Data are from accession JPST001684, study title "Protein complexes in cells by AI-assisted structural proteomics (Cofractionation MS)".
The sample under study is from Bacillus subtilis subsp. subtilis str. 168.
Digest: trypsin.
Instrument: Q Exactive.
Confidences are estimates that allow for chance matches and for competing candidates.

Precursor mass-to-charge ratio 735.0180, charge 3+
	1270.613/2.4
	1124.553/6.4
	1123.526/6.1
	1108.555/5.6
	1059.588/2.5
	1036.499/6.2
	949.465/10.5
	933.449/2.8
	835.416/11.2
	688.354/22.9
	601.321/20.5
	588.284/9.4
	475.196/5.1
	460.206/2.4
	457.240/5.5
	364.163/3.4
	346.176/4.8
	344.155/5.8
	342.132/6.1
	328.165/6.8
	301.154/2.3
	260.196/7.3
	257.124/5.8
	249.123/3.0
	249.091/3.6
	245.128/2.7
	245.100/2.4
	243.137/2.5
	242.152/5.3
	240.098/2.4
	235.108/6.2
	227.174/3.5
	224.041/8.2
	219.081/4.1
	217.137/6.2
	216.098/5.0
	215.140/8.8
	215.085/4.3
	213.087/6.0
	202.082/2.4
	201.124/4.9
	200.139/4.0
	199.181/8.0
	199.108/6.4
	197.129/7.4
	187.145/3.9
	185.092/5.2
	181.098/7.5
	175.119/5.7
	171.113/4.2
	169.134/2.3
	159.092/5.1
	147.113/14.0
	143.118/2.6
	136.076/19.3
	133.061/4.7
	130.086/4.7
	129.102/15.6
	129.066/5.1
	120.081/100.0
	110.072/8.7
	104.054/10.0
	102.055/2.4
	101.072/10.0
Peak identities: 147.113 -> y1 +K; 260.196 -> y2 +L; 601.321 -> y5 +PDE; 688.354 -> y6 +S; 835.416 -> y7 +F; 949.465 -> y8 +N; 1036.499 -> y9 +S; 1123.526 -> y10 +S; 1270.613 -> y11 +F; 219.081 -> b2 +MS; 475.196 -> b4 +QQ; 588.284 -> b5 +L; 933.449 -> b8 +PTF; 129.102 -> y1-H2O; 130.086 -> y1-NH3; 171.113 -> internal-PT-CO; 181.098 -> internal-PT-H2O; 185.092 -> internal-SP; 199.108 -> internal-PT; 202.082 -> internal-SN; 213.087 -> internal-PD; 216.098 -> internal-SQ; 235.108 -> internal-FS; 242.152 -> internal-QL; 249.123 -> internal-TF; 257.124 -> internal-QQ; 328.165 -> internal-PTF-H2O; 342.132 -> internal-PDE; 344.155 -> internal-SQQ; 346.176 -> internal-PTF; 457.240 -> internal-SQQL; 101.072 -> imm(Q); 102.055 -> imm(E); 104.054 -> imm(M); 120.081 -> imm(F)
Interpretation: MSQQLPTFFSSNFSPDELK
ID confidence: 99%
Calculated mass: 2202.0303 Da | Share of listed intensity explained: 70% | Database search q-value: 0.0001 | Protein match: Replicative helicase loader DnaI (dnaI, P06567) | Protein positions: 253-271 | Neutral mass: 2202.032 Da | Order not shown by the fragments: M1-S2, P6-F8, P15-E17